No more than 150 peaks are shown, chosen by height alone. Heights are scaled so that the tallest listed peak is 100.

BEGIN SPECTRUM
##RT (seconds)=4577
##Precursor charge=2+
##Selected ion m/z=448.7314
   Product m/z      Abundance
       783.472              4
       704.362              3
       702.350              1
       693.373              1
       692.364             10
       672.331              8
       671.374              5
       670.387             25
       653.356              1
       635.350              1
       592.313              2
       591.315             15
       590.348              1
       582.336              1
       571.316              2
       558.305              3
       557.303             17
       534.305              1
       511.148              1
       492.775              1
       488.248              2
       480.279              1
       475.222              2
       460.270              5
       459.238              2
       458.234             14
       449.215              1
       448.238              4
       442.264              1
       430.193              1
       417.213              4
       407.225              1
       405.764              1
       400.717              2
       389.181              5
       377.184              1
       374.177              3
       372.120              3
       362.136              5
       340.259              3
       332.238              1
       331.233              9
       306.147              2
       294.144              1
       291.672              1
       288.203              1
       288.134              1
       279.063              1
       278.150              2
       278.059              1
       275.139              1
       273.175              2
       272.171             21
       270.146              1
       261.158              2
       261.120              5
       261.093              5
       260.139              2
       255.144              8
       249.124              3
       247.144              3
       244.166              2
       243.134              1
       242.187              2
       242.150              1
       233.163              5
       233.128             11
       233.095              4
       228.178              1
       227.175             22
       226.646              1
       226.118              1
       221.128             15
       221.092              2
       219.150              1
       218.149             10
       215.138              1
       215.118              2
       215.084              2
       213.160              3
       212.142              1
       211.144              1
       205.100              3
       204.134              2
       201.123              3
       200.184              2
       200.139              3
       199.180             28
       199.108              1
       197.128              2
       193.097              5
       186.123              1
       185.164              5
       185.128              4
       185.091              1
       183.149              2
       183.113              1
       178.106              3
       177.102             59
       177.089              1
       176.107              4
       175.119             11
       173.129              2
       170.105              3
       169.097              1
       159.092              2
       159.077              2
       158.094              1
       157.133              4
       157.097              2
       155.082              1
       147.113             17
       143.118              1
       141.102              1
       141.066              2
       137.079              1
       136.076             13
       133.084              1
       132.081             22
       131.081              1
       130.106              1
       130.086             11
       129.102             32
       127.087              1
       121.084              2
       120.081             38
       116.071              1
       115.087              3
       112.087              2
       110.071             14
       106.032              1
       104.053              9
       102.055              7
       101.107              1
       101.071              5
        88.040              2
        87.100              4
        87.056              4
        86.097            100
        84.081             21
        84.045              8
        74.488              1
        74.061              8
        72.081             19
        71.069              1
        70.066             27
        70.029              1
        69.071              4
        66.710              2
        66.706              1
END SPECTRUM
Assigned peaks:
147.113	y1
218.149	y2
331.233	y3
591.315	y5
692.364	y6
205.100	b1
306.147	b2
129.102	y1-H2O
130.086	y1-NH3
200.139	y2-H2O
201.123	y2-NH3
442.264	y4-H2O
288.134	b2-H2O
177.102	a1
278.150	a2
362.136	internal TME
374.177	internal MEL
475.222	internal TMEL
74.061	imm. T
84.045	imm. E-H2O
84.081	imm. K-NH3
86.097	imm. L/I
101.107	imm. K
102.055	imm. E
104.053	imm. M
120.081	imm. F
87.100	imm. L/I isotope
121.084	imm. F isotope
130.106	y1-H2O isotope
178.106	a1 isotope
219.150	y2 isotope
332.238	y3 isotope
592.313	y5 isotope
693.373	y6 isotope
Rank 1: (cam)-FTMELAK, fair, 75%

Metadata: The sample is from Mus musculus. Sample details: genotype: wild type. The protease used was trypsin. Run on Q Exactive Plus, fragmented with HCD.